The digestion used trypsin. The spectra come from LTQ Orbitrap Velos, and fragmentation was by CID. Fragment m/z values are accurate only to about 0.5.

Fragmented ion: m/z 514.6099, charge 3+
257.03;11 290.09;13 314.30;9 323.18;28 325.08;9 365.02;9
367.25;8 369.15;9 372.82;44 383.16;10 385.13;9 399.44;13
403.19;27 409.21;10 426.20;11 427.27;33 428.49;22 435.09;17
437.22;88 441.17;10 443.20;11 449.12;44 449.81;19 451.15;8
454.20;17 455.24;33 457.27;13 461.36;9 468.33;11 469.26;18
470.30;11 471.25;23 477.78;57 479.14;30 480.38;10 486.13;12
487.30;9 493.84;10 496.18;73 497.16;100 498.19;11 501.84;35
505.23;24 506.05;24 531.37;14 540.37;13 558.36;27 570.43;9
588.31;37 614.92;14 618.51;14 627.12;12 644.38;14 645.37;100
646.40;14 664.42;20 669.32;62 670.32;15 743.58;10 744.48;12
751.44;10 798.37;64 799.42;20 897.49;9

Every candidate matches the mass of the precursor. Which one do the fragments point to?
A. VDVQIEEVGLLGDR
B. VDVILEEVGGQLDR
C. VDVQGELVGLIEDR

B, which is VDVILEEVGGQLDR. Matched b and y ions by option: 6 for A, 19 for B and 7 for C.

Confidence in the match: 0.99
Labelled peaks:
290.09,y2
372.82,y7^2
403.19,y3
409.21,b4-H2O
427.27,b4
437.22,y8^2
449.12,b8^2
477.78,b9^2
501.84,y9^2
531.37,y4
540.37,b5
558.36,y10^2
570.43,b11^2
588.31,y5
614.92,y11^2
627.12,b12^2
645.37,y6
646.40,y6 iso1
664.42,y12^2
669.32,b6
670.32,b6 iso1
798.37,b7
799.42,b7 iso1
897.49,b8